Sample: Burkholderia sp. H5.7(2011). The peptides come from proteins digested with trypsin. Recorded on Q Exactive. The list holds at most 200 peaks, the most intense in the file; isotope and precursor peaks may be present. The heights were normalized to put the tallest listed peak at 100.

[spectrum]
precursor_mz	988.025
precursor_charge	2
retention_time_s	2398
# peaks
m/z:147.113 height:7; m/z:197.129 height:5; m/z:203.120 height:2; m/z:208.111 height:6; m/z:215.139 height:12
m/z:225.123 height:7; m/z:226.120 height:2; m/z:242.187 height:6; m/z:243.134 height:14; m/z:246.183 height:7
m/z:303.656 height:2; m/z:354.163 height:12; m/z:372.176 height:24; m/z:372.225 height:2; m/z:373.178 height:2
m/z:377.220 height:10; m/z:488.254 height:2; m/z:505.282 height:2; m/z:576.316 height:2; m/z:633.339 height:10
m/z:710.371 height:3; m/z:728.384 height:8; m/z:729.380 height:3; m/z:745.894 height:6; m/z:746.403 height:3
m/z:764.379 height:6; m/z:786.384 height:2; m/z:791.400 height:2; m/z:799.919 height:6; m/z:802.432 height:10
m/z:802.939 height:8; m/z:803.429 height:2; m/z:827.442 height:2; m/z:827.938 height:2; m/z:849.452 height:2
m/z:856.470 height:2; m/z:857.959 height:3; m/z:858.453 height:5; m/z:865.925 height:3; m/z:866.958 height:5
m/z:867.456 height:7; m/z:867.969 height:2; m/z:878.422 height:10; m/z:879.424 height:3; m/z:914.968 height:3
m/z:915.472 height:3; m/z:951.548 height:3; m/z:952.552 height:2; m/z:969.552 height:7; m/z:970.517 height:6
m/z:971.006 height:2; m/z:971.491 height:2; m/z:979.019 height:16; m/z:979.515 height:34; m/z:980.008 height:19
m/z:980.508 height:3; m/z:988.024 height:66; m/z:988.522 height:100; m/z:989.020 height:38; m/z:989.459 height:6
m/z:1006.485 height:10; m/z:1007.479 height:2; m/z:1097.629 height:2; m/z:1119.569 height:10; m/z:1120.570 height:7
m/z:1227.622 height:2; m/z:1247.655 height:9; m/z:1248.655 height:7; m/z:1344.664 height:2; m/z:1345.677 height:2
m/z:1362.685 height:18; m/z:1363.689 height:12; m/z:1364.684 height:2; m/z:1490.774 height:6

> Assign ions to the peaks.
y1+ = 147.113, a2+ = 215.139, b2-H2O+ = 225.123, internal LK = 242.187, b2+ = 243.134, y2+ = 246.183, b3-H2O+ = 354.163, b3+ = 372.176, internal KDK = 372.225, b3+ isotope = 373.178, y3+ = 377.220, y4-NH3+ = 488.254, y4+ = 505.282, y5+ = 576.316, y6+ = 633.339, b6-H2O+ = 710.371, b6+ = 728.384, y13++ = 745.894, y7+ = 764.379, b14-NH3++ = 791.400, b14++ = 799.919, y14++ = 802.432, y14++ isotope = 802.939, b7+ = 856.470, y15-H2O++ = 857.959, y15-NH3++ = 858.453, y15++ = 866.958, y15++ isotope = 867.456, y8+ = 878.422, y8+ isotope = 879.424, b16++ = 914.968, b16++ isotope = 915.472, b8-H2O+ = 951.548, b8-H2O+ isotope = 952.552, b8+ = 969.552, precursor-H2O++ = 979.019, precursor-NH3++ = 979.515, precursor-NH3++ isotope = 980.008, precursor-NH3++ 2nd isotope = 980.508, precursor++ = 988.024, precursor++ isotope = 988.522, precursor++ 2nd isotope = 989.020, y9+ = 1006.485, y9+ isotope = 1007.479, b9+ = 1097.629, y10+ = 1119.569, y10+ isotope = 1120.570, y11+ = 1247.655, y11+ isotope = 1248.655, y12-H2O+ = 1344.664, y12-H2O+ isotope = 1345.677, y12+ = 1362.685, y12+ isotope = 1363.689, y12+ 2nd isotope = 1364.684, y13+ = 1490.774

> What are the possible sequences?
EIELKDKLQNMGAQMVK, confident

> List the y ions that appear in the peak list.
y1, y2, y3, y4, y5, y6, y7, y8, y9, y10, y11, y12, y13, y14 and y15.

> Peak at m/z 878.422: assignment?
mz=878.422; ion=y8+; description=the last 8 residues (NMGAQMVK), charge 1+

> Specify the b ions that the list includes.
b2, b3, b6, b7, b8, b9, b14 and b16.